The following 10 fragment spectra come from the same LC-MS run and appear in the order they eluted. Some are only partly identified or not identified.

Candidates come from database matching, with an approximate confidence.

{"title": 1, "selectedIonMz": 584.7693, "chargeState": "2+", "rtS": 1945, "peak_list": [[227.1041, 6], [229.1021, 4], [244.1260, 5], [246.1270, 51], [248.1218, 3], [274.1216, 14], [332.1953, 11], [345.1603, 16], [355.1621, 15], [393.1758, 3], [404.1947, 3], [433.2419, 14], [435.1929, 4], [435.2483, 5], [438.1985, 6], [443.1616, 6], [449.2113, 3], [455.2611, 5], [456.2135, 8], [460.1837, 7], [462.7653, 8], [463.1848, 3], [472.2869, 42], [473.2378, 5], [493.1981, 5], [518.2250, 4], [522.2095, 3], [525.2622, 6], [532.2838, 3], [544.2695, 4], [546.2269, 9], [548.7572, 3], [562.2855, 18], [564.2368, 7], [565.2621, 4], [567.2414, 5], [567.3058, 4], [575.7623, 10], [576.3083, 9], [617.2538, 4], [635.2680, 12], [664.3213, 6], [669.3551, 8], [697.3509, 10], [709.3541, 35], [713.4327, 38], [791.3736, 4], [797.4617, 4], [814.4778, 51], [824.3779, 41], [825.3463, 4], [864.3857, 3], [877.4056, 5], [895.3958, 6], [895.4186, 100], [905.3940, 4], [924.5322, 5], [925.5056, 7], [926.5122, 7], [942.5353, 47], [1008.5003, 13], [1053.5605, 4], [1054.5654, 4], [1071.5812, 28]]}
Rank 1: C(+57.02)LADFETANK
Chance of being right: 99%
Other candidates: nothing close
Modifications: carbamidomethylation on C1
Assignments:
  244.13 y2-NH3
  246.13 a2
  274.12 b2
  332.20 y3
  345.16 b3
  433.24 y4
  460.18 b4
  463.18 internal ADFE
  493.20 internal DFET
  544.27 y5-H2O
  562.29 y5
  575.76 precursor-H2O 2+
  709.35 y6
  824.38 y7
  877.41 y8-H2O
  895.42 y8
  1008.50 y9

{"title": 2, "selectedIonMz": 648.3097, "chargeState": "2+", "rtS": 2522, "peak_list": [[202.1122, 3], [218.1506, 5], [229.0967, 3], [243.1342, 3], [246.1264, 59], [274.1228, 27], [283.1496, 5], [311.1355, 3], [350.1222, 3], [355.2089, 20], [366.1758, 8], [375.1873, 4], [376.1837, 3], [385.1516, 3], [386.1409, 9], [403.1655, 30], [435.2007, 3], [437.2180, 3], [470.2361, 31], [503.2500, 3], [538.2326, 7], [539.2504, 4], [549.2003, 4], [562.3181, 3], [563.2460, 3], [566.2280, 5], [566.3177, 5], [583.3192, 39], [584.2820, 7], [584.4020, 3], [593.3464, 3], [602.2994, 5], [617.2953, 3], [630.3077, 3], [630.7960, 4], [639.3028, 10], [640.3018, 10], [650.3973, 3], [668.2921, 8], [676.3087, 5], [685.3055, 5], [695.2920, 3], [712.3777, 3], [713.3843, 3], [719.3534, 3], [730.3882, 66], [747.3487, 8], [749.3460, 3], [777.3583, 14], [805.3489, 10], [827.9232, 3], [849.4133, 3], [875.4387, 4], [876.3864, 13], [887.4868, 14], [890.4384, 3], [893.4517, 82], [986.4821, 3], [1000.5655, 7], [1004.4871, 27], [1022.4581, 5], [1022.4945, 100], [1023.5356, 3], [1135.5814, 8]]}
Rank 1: C(+57.02)IEYFLDHAK
Chance of being right: 70%
Other candidates: C(+57.02)IEYFIDHAK (prob. 30%)
Assignments for the leading candidate:
  218.15 y2
  243.13 internal IE
  246.13 a2
  274.12 b2
  355.21 y3
  366.18 internal LDH
  376.18 internal FLD
  385.15 b3-H2O
  403.17 b3
  437.22 internal LDHA
  470.24 y4
  538.23 a4
  539.25 internal YFLD
  566.23 b4
  583.32 y5
  639.30 precursor-H2O 2+
  695.29 b5-H2O
  712.38 y6-H2O
  730.39 y6
  875.44 y7-H2O
  893.45 y7
  1004.49 y8-H2O
  1022.49 y8
  1135.58 y9

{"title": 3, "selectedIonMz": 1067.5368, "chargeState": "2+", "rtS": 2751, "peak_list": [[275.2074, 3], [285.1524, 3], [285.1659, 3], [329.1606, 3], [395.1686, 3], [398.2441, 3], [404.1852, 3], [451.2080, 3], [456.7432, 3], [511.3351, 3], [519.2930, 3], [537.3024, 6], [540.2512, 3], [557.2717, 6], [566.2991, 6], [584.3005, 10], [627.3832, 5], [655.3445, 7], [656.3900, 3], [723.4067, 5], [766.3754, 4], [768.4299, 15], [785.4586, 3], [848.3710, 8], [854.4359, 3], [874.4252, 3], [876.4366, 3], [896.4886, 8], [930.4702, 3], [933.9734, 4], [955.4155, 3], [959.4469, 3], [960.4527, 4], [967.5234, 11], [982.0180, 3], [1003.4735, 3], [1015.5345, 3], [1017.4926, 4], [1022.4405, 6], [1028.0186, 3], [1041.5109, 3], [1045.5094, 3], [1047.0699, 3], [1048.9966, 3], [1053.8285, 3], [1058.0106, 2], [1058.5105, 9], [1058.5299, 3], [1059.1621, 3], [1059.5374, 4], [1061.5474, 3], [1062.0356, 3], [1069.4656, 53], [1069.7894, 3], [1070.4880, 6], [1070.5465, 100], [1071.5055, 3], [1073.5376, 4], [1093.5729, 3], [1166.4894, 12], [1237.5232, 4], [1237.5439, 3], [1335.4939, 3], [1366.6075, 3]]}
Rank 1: GDRLDQLNEPTC(+57.02)VVFDKK
Chance of being right: 90%
Other candidates: nothing close
Modifications: carbamidomethylation on C12
Assignments:
  275.21 y2
  329.16 b3
  519.29 y4-H2O
  537.30 y4
  540.25 b5-NH3
  557.27 b5
  1041.51 b9
  1058.53 precursor-H2O 2+
  1093.57 y9

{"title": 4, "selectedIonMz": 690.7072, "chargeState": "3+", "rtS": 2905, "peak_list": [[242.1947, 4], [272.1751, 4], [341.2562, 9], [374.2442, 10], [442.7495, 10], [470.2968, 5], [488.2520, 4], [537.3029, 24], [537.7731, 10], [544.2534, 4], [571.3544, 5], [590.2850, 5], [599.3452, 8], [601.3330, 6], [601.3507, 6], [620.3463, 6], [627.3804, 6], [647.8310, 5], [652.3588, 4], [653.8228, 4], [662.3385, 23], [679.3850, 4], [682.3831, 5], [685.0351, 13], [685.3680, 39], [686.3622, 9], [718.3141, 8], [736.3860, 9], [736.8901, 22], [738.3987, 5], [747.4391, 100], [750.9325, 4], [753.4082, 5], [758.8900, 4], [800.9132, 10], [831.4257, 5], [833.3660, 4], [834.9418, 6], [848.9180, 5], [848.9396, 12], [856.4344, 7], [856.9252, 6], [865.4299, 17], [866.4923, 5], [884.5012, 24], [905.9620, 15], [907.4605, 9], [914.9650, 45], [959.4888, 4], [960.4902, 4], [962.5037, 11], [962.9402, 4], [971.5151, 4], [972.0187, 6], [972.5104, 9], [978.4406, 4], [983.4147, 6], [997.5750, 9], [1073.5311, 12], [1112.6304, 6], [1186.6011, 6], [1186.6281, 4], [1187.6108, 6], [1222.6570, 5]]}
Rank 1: KIVEETMQNIHPIYNIK
Chance of being right: 99%
Other candidates: nothing close
Modifications: none
Assignments:
  341.26 b3
  374.24 y3
  442.75 y7 2+
  470.30 b4
  488.25 internal PIYN
  537.30 y4
  599.35 b5
  601.33 internal PIYNI
  620.35 y10 2+
  653.82 b11-NH3 2+
  662.34 b11 2+
  682.38 b6-H2O
  685.04 precursor-NH3 3+
  736.39 y12 2+
  747.44 y6
  758.89 b13-NH3 2+
  800.91 y13 2+
  831.43 b7
  848.94 b14 2+
  856.43 y14-H2O 2+
  856.93 y14-NH3 2+
  865.43 y14 2+
  884.50 y7
  905.96 b15 2+
  914.97 y15 2+
  959.49 b8
  960.49 b8 isotope
  962.50 b16 2+
  971.52 y16 2+
  972.02 y16 2+ isotope
  997.58 y8
  1073.53 b9
  1186.60 b10
  1187.61 b10 isotope
  1222.66 y10-NH3

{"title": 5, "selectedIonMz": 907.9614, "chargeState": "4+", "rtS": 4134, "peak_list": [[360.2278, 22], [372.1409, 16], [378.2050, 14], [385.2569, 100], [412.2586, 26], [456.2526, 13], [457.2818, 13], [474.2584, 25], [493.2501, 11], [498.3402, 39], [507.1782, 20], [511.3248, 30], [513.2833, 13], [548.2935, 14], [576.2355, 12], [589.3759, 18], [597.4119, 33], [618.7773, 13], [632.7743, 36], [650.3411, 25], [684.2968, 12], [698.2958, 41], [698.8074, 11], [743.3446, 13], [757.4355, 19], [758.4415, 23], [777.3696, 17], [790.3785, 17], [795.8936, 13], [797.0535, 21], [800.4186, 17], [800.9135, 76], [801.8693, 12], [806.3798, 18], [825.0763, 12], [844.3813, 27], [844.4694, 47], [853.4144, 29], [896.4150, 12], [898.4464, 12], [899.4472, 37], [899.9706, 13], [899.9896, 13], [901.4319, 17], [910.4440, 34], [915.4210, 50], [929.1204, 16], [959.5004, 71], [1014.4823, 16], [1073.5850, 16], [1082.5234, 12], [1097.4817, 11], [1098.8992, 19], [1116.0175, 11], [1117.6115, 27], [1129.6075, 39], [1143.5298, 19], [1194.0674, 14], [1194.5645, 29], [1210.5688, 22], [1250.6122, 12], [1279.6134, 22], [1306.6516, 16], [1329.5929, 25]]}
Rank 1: NGYGDGQHHQGLMPESKPTPVVGIGLDSC(+57.02)VIPIR
Chance of being right: 90%
Other candidates: nothing close
Modifications: carbamidomethylation on C29
Assignments:
  385.26 y3
  498.34 y4
  507.18 b5
  576.24 b11 2+
  597.41 y5
  632.77 b12 2+
  698.30 b13 2+
  757.44 y6
  777.37 b22 3+
  844.47 y7
  929.12 b27 3+
  959.50 y8
  1098.90 y31 3+
  1116.02 b21 2+
  1117.61 y21 2+
  1129.61 y10
  1194.07 b23 2+
  1194.56 b23 2+ isotope
  1250.61 b24 2+

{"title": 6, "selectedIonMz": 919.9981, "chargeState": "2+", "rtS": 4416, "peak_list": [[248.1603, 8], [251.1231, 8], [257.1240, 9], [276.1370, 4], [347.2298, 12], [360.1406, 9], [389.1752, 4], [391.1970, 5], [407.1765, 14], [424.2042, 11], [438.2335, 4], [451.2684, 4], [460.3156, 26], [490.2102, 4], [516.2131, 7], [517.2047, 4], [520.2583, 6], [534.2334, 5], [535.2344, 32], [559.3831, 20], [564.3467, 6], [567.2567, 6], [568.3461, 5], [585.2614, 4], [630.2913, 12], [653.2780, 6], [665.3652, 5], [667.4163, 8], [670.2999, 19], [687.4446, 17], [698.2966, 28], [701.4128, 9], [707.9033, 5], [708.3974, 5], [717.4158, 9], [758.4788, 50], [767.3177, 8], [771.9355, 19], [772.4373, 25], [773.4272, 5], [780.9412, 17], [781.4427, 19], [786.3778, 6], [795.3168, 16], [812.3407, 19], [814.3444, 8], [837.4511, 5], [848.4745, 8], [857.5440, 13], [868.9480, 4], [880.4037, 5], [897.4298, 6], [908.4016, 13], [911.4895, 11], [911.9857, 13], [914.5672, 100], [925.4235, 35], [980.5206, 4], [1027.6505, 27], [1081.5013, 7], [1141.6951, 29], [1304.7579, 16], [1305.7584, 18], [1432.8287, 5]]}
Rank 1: MFQQYNIGVAQVLVTK
Chance of being right: 99%
Other candidates: nothing close
Modifications: none
Assignments:
  248.16 y2
  251.12 a2
  257.12 internal QQ
  276.14 internal FQ
  347.23 y3
  391.20 internal YNI
  407.18 b3
  460.32 y4
  534.23 internal QQYN
  535.23 b4
  559.38 y5
  567.26 internal FQQY
  670.30 a5
  687.44 y6
  698.30 b5
  707.90 y13-H2O 2+
  708.40 y13-NH3 2+
  758.48 y7
  771.94 y14-H2O 2+
  772.44 y14-H2O 2+ isotope
  780.94 y14 2+
  781.44 y14 2+ isotope
  795.32 b6-NH3
  812.34 b6
  857.54 y8
  897.43 a7
  908.40 b7-NH3
  911.49 precursor-NH3 2+
  911.99 precursor-NH3 2+ isotope
  914.57 y9
  925.42 b7
  1027.65 y10
  1141.70 y11
  1304.76 y12
  1305.76 y12 isotope
  1432.83 y13

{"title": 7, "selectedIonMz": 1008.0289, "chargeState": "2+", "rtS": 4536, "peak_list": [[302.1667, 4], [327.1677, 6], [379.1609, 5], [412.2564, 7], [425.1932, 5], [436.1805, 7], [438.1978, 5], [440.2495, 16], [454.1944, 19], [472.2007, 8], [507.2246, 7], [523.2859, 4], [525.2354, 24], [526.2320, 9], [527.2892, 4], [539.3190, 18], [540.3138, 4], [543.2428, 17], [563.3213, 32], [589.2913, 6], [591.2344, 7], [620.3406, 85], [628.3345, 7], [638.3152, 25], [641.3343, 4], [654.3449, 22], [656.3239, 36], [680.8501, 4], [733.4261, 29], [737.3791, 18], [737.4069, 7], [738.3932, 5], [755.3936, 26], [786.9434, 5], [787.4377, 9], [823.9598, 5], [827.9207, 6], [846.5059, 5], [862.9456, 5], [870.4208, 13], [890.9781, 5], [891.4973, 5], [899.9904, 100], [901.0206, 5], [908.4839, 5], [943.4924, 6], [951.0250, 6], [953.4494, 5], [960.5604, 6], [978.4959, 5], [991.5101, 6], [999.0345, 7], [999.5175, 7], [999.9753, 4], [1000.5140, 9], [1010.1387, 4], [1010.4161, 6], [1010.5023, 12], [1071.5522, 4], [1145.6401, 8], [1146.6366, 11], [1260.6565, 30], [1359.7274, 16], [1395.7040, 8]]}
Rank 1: ESPGTALVDGQNLLGPYVGK
Chance of being right: 99%
Other candidates: nothing close
Modifications: none
Assignments:
  327.17 internal PGTA
  440.25 internal PGTAL
  454.19 b5-H2O
  472.20 b5
  525.24 b6-H2O
  539.32 internal PGTALV
  543.24 b6
  563.32 y5
  620.34 y6
  628.33 a7
  638.32 b7-H2O
  656.32 b7
  733.43 y7
  737.38 b8-H2O
  755.39 b8
  846.51 y8
  870.42 b9
  890.98 y18-H2O 2+
  899.99 y18 2+
  943.49 y19 2+
  960.56 y9
  999.03 precursor-H2O 2+
  999.52 precursor-NH3 2+
  1145.64 y11
  1146.64 y11 isotope
  1260.66 y12
  1359.73 y13
  1395.70 b14

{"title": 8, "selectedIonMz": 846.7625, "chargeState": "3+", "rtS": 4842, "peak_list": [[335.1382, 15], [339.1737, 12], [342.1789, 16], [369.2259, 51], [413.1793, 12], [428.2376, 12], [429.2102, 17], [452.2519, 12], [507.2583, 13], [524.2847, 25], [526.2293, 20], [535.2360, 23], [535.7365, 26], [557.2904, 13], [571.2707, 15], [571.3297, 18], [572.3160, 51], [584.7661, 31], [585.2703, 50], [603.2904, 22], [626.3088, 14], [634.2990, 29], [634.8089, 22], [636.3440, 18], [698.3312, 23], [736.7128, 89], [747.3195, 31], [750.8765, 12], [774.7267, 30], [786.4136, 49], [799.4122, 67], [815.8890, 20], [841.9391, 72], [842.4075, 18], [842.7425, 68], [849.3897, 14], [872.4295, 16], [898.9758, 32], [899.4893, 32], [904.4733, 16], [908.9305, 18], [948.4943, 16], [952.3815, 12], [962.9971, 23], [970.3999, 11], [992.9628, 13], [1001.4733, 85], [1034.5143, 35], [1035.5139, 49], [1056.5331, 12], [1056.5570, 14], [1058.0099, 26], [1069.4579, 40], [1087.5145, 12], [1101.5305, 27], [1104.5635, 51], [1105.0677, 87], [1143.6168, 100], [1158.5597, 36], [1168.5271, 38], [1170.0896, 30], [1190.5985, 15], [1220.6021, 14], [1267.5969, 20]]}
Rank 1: YDGRDDFTVVVQPFMAKTVPPR
Chance of being right: 90%
Other candidates: nothing close
Modifications: none
Assignments:
  369.23 y3
  526.23 b9-H2O 2+
  535.24 b9 2+
  535.74 b9 2+ isotope
  572.32 y10 2+
  584.77 b10 2+
  634.30 b11 2+
  636.34 y11 2+
  698.33 b12 2+
  952.38 b8-H2O
  970.40 b8
  1069.46 b9
  1143.62 y10
  1168.53 b10
  1267.60 b11

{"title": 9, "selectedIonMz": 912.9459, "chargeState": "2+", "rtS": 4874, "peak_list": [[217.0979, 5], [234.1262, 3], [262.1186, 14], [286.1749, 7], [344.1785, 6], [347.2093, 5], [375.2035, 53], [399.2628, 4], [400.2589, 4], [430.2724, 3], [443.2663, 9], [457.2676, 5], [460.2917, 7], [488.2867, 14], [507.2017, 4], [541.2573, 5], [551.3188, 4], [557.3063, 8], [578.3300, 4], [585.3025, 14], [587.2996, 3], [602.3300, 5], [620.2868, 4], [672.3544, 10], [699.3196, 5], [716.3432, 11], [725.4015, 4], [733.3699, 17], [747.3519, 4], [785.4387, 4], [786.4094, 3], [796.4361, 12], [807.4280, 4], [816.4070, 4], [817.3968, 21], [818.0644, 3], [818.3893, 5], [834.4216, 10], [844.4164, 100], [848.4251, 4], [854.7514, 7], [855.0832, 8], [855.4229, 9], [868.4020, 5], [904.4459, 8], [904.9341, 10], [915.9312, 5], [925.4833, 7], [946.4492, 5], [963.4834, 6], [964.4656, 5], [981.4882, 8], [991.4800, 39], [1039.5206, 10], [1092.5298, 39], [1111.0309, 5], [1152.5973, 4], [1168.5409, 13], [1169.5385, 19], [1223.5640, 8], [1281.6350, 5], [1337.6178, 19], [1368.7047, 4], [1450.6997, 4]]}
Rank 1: FNLINMTFPSENEIR
Chance of being right: 99%
Other candidates: nothing close
Modifications: none
Assignments:
  234.13 a2
  262.12 b2
  347.21 a3
  375.20 b3
  460.29 a4
  488.29 b4
  585.30 b5-NH3
  602.33 b5
  716.34 b6-NH3
  733.37 b6
  816.41 b7-H2O
  817.40 b7-NH3
  834.42 b7
  844.42 y7
  904.45 precursor-NH3 2+
  963.48 b8-H2O
  964.47 b8-NH3
  981.49 b8
  991.48 y8
  1092.53 y9
  1223.56 y10
  1337.62 y11
  1450.70 y12

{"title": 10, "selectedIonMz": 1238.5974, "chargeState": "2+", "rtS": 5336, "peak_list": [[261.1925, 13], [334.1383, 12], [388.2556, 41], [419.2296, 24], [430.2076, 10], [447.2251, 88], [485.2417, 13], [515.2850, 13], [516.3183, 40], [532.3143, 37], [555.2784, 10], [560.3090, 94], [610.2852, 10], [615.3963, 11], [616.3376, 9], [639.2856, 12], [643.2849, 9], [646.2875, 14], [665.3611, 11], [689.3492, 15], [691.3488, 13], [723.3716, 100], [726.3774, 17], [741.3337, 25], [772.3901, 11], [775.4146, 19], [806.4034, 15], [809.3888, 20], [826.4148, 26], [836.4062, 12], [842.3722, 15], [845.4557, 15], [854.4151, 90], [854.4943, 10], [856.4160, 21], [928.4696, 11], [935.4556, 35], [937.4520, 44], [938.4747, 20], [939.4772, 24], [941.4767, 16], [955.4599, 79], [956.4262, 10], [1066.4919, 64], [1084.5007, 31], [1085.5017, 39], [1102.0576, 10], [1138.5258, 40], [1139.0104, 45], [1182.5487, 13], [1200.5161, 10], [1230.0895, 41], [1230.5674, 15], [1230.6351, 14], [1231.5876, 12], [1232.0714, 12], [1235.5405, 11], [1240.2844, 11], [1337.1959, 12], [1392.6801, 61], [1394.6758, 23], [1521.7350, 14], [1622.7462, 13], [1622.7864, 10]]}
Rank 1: GFEIIYMTEPIDEYC(+57.02)VQQLK
Chance of being right: 99%
Other candidates: nothing close
Modifications: carbamidomethylation on C15
Assignments:
  334.14 b3
  388.26 y3
  419.23 a4
  447.23 b4
  516.32 y4
  532.31 a5
  560.31 b5
  723.37 b6
  775.41 y6
  826.41 a7
  836.41 b7-H2O
  854.42 b7
  937.45 b8-H2O
  938.47 y7
  939.48 y7 isotope
  955.46 b8
  1066.49 b9-H2O
  1084.50 b9
  1085.50 b9 isotope
  1182.55 y9
  1230.09 precursor-NH3 2+
  1392.68 y11
  1521.74 y12
  1622.79 y13

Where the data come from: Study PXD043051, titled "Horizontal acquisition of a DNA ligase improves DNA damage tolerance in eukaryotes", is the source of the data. The sample comes from Adineta vaga. Conditions of this sample: material: whole animal soluble protein extract. Peptides were generated by digestion with trypsin. Spectra from timsTOF Pro.